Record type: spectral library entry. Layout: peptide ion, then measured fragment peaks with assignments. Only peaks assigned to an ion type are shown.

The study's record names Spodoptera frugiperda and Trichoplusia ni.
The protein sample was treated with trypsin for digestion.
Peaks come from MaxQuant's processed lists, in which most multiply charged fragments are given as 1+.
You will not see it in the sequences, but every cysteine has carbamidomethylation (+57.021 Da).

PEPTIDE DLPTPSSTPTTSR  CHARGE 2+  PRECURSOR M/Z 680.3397
201.124(82) = a2
229.118(22) = b2
272.125(27) = internal PSS
366.189(13) = y7-H2O++
427.217(16) = b4
464.239(53) = y4
557.281(24) = y11-H2O++
561.304(80) = y5
566.286(46) = y11++
662.353(58) = y6
749.381(79) = y7
836.413(94) = y8
933.465(999) = y9
1034.517(90) = y10
1131.568(143) = y11
Probability: 0.99

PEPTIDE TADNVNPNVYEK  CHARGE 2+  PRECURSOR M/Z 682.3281
129.102(25) = y1-H2O
130.086(23) = y1-NH3
145.097(366) = a2
147.113(76) = y1
173.092(260) = b2
186.124(41) = internal NV-CO
202.083(33) = internal DN-CO
212.103(118) = internal NP
214.119(51) = internal NV
230.078(156) = internal DN
258.145(47) = y2-H2O
270.107(33) = b3-H2O
276.156(59) = y2
288.119(144) = b3
293.112(27) = internal YE
301.115(46) = internal ADN
311.172(130) = internal VNP
326.146(36) = internal NPN
329.147(45) = internal DNV
374.166(35) = a4
384.153(26) = b4-H2O
385.135(91) = b4-NH3
400.184(26) = internal ADNV
402.162(133) = b4
425.216(93) = internal NVNP
439.220(276) = y3
473.235(109) = y8-NH3++
483.220(37) = b5-H2O
484.206(63) = b5-NH3
501.232(130) = b5
538.288(106) = y4
598.246(53) = b6-NH3
603.278(92) = internal PNVYE
615.274(26) = b6
652.331(61) = y5
731.375(26) = y6-H2O
732.362(33) = y6-NH3
749.384(999) = y6
845.423(44) = y7-H2O
846.405(65) = y7-NH3
863.427(790) = y7
962.495(200) = y8
1076.540(161) = y9
1174.545(54) = y10-NH3
1191.564(315) = y10
Probability: 0.99

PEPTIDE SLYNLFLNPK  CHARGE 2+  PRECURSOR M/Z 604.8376
120.081(190) = immonium F
129.102(51) = y1-H2O
136.076(580) = immonium Y
147.113(70) = y1
173.129(999) = a2
200.138(39) = internal NL-CO
201.124(230) = b2
226.155(72) = y2-H2O
228.133(49) = internal NL
244.166(799) = y2
278.115(186) = internal YN
341.184(57) = y3-NH3
346.175(41) = b3-H2O
358.210(216) = y3
375.207(65) = internal NLF
391.199(61) = internal LYN
460.225(55) = b4-H2O
471.294(177) = y4
618.358(471) = y5
731.452(351) = y6
845.489(465) = y7
991.521(53) = y8-NH3
1008.550(764) = y8
Probability: 0.99

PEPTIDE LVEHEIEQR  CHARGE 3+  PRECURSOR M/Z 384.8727
158.092(41) = y1-NH3
175.119(254) = y1
185.165(189) = a2
286.151(54) = y2-NH3
303.178(311) = y2
366.178(32) = internal VEH
378.142(99) = internal EHE-H2O
396.153(57) = internal EHE
397.204(42) = y6-H2O++
432.221(168) = y3
495.223(34) = internal VEHE
545.305(378) = y4
656.338(115) = y5-H2O
674.345(850) = y5
811.405(999) = y6
922.437(180) = y7-H2O
Probability: 0.99